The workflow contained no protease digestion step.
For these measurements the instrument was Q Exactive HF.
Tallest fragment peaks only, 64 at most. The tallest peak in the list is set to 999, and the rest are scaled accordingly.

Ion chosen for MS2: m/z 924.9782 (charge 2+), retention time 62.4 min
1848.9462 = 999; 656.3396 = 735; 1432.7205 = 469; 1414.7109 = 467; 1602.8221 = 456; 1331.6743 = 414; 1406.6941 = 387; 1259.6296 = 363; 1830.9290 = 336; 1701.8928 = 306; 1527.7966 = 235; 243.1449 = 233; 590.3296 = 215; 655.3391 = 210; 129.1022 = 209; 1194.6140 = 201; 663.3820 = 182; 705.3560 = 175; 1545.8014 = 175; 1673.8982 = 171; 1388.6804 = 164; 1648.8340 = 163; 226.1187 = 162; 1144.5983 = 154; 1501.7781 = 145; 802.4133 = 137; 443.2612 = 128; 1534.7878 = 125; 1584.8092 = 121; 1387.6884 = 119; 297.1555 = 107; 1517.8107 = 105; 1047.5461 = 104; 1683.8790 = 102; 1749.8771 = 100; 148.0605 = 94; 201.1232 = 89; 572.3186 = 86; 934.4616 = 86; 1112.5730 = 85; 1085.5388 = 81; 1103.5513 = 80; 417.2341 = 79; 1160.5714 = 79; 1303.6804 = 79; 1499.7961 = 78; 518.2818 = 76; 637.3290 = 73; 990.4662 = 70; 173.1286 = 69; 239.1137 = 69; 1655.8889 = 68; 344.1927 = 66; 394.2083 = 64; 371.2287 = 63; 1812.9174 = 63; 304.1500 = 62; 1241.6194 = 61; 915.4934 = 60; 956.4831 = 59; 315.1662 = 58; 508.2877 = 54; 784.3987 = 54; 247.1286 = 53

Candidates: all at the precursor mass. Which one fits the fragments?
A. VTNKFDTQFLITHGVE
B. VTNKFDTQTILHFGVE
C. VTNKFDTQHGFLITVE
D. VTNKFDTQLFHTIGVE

D
Matches (b and y ions) = 21 for A, 19 for B, 19 for C and 27 for D.

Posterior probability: 99%
Identified fragments:
148.0605: y1
247.1286: y2
304.1500: y3
417.2341: y4
518.2818: y5
655.3391: y6
802.4133: y7
915.4934: y8
1144.5983: y10
1259.6296: y11
1406.6941: y12
1534.7878: y13
1648.8340: y14
1749.8771: y15
201.1232: b2
315.1662: b3
443.2612: b4
590.3296: b5
705.3560: b6
934.4616: b8
1047.5461: b9
1194.6140: b10
1331.6743: b11
1432.7205: b12
1545.8014: b13
1602.8221: b14
1701.8928: b15
637.3290: y6-H2O
784.3987: y7-H2O
1241.6194: y11-H2O
1388.6804: y12-H2O
297.1555: b3-H2O
572.3186: b5-H2O
1414.7109: b12-H2O
1527.7966: b13-H2O
1584.8092: b14-H2O
1683.8790: b15-H2O
173.1286: a2
1303.6804: a11
1517.8107: a13
1673.8982: a15
1848.9462: precursor
239.1137: int. HT
243.1449: int. NK
344.1927: int. TNK
371.2287: int. TIGV